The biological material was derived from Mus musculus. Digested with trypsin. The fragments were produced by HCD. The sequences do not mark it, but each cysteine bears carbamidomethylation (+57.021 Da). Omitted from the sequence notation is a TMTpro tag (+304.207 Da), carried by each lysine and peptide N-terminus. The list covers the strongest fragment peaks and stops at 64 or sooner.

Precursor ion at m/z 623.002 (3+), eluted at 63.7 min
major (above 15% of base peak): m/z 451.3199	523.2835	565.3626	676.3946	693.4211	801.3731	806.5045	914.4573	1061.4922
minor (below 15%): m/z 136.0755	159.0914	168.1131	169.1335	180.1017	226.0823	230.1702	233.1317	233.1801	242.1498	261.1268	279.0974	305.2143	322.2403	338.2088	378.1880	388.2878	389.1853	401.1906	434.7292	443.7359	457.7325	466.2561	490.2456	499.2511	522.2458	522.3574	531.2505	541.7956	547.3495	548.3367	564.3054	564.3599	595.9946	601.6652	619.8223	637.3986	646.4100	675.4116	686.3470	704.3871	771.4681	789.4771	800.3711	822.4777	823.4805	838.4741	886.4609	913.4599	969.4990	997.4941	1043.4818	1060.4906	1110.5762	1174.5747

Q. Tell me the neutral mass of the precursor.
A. A neutral mass of 1865.984 Da follows from (m/z − 1.00728) × 3.

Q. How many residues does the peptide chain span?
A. Residues: 9.

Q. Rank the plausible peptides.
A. W[+31.9898]YDLM[+15.9949]IQNK
Confidence: 0.90

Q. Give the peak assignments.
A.
Y immonium	136.0755
W immonium	159.0914
internal LM[+15.9949]-CO	233.1317
internal IQ	242.1498
internal LM[+15.9949]	261.1268
internal YD	279.0974
cleaved tag	305.2143
internal M[+15.9949]IQ	389.1853
y1+	451.3199
b1+	523.2835
y2-H2O+	547.3495
y2-NH3+	548.3367
y2+	565.3626
prec-CH4SO+++	601.6652
y3-H2O+	675.4116
y3-NH3+	676.3946
b2+	686.3470
y3+	693.4211
y4-NH3+	789.4771
b3+	801.3731
y4+	806.5045
a4+	886.4609
b4+	914.4573
b5-CH4SO+	997.4941
b5-H2O+	1043.4818
b5+	1061.4922
b6-CH4SO+	1110.5762
b6+	1174.5747

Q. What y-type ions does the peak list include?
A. y1, y2, y3 and y4.

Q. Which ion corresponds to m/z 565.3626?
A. What appears at m/z 565.3626 is y2+, namely the last 2 residues (NK), charge 1+.